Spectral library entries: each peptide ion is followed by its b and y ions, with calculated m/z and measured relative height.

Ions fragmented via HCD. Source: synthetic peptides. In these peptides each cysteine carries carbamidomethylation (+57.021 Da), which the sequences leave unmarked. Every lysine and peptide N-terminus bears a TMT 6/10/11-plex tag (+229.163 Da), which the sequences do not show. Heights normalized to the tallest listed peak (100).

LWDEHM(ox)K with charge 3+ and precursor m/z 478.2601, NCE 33
330.689[18.6%] <y3++>
343.254[13.4%] <b1>
376.276[46.4%] <y1>
395.210[13.4%] <y4++>
452.723[1.0%] <y5++>
455.735[40.2%] <b5++>
523.311[27.8%] <y2>
529.252[5.2%] <b6++>
529.334[6.2%] <b2>
545.763[3.1%] <y6++>
644.361[100.0%] <b3>
660.370[2.1%] <y3>
773.403[56.7%] <b4>
910.462[2.1%] <b5>

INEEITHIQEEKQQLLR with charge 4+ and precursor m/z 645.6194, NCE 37
175.119[27.0%] <y1>
288.203[3.0%] <y2>
343.254[15.0%] <b1>
401.287[4.0%] <y3>
457.297[22.0%] <b2>
507.835[8.0%] <y6++>
529.346[4.0%] <y4>
533.790[10.0%] <b7++>
550.988[6.0%] <y11+++>
572.356[10.0%] <y7++>
584.670[1.0%] <y12+++>
586.340[49.0%] <b3>
590.332[3.0%] <b8++>
636.877[15.0%] <y8++>
641.691[2.0%] <b12+++>
654.361[2.0%] <b9++>
657.404[5.0%] <y5>
684.377[4.0%] <b13+++>
700.907[52.0%] <y9++>
715.382[100.0%] <b4>
718.883[2.0%] <b10++>
727.063[2.0%] <b14+++>
757.449[52.0%] <y10++>
802.453[2.0%] <b16+++>
825.978[18.0%] <y11++>
828.466[37.0%] <b5>
876.502[11.0%] <y12++>
929.514[38.0%] <b6>
933.044[2.0%] <y13++>
997.565[2.0%] <y14++>
1014.662[3.0%] <y6>
1066.573[2.0%] <b7>
1143.705[3.0%] <y7>
1272.747[4.0%] <y8>
1400.806[5.0%] <y9>
1513.890[3.0%] <y10>

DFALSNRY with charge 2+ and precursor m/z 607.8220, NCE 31
182.081[13.0%] <y1>
345.197[59.0%] <b1>
492.266[26.0%] <b2>
517.285[51.0%] <b7++>
539.257[10.0%] <y4>
563.303[80.0%] <b3>
652.341[7.0%] <y5>
676.387[83.0%] <b4>
723.378[18.0%] <y6>
763.419[40.0%] <b5>
870.447[100.0%] <y7>
877.462[26.0%] <b6>

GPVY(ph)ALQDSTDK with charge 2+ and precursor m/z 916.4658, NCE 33
287.192[39.0%] <b1>
376.276[100.0%] <y1>
384.244[1.0%] <b2>
483.313[16.0%] <b3>
491.303[11.0%] <y2>
592.350[8.0%] <y3>
679.382[62.0%] <y4>
726.343[17.0%] <b4>
773.374[8.0%] <y11++>
794.409[16.0%] <y5>
797.380[13.0%] <b5>
910.464[14.0%] <b6>
922.468[16.0%] <y6>
1035.552[11.0%] <y7>
1038.522[10.0%] <b7>
1106.589[12.0%] <y8>
1153.549[33.0%] <b8>
1240.581[2.0%] <b9>
1349.619[8.0%] <y9>
1456.656[25.0%] <b11>
1545.740[12.0%] <y11>

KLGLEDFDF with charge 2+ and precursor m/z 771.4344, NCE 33
166.086[2.0%] <y1>
281.113[4.0%] <y2>
435.812[6.0%] <b4++>
500.334[15.0%] <b5++>
557.847[100.0%] <b6++>
587.428[5.0%] <b1>
631.381[14.0%] <b7++>
688.895[76.0%] <b8++>
700.512[2.0%] <b2>
757.534[1.0%] <b3>
870.618[2.0%] <b4>
999.660[2.0%] <b5>
1114.687[3.0%] <b6>

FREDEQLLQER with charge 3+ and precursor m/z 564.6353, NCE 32
175.119[35.0%] <y1>
267.173[5.0%] <b2++>
273.156[2.0%] <y4++>
304.162[5.0%] <y2>
331.695[4.0%] <b3++>
377.239[2.0%] <b1>
389.208[100.0%] <b4++>
432.220[14.0%] <y3>
453.730[21.0%] <b5++>
517.759[25.0%] <b6++>
545.304[30.0%] <y4>
574.301[38.0%] <b7++>
630.843[29.0%] <b8++>
658.388[19.0%] <y5>
694.872[27.0%] <b9++>
759.393[32.0%] <b10++>
777.409[2.0%] <b4>
786.447[17.0%] <y6>
906.452[2.0%] <b5>
915.489[39.0%] <y7>
1030.516[3.0%] <y8>
1034.510[3.0%] <b6>
1147.594[3.0%] <b7>
1159.559[2.0%] <y9>
1260.679[2.0%] <b8>

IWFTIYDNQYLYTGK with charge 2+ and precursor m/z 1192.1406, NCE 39
343.254[100.0%] <b1>
376.276[22.0%] <y1>
433.297[45.0%] <y2>
529.334[56.0%] <b2>
534.345[47.0%] <y3>
676.402[42.0%] <b3>
697.408[45.0%] <y4>
777.450[50.0%] <b4>
810.492[26.0%] <y5>
890.534[24.0%] <b5>
973.556[14.0%] <y6>
1053.597[7.0%] <b6>
1101.614[4.0%] <y7>
1168.624[14.0%] <b7>
1215.657[9.0%] <y8>
1282.667[4.0%] <b8>
1330.684[5.0%] <y9>
1410.725[4.0%] <b9>
1493.747[4.0%] <y10>
1573.789[2.0%] <b10>